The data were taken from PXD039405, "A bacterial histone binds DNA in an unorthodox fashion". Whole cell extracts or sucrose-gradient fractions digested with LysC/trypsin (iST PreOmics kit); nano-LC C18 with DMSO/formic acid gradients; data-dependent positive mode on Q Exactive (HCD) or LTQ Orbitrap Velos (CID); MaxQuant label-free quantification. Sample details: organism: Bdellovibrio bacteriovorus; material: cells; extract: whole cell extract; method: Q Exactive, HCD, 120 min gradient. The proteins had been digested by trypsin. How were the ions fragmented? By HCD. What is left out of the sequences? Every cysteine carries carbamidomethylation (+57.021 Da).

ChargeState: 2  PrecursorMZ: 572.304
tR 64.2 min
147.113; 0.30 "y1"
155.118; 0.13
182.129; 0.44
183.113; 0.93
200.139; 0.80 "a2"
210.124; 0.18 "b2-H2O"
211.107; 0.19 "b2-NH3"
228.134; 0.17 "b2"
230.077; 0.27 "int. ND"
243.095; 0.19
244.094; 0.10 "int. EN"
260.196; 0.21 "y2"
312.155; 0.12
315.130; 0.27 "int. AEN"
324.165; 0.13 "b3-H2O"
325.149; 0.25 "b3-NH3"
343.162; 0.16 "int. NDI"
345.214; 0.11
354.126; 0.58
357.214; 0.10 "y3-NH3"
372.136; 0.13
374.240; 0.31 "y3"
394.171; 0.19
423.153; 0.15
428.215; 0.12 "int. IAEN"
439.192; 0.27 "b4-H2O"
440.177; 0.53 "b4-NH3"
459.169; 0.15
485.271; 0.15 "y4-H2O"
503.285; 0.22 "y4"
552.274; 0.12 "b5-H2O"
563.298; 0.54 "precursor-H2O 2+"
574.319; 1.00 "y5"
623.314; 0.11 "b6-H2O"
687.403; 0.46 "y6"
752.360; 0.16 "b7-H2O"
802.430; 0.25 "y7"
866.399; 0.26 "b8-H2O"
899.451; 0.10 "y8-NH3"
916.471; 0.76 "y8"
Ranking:
* QVNDIAENIK (firm, 99%)
PTMs: none | Molecular formula: C48H82N14O18 | Explained intensity: 73% | Backbone bonds with an ion: 8 of 9 | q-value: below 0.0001 | Protein match: Uncharacterized protein (Bd2211, Q6ML12) | Protein's organism: Bdellovibrio bacteriovorus | Neutral mass: 1142.593 Da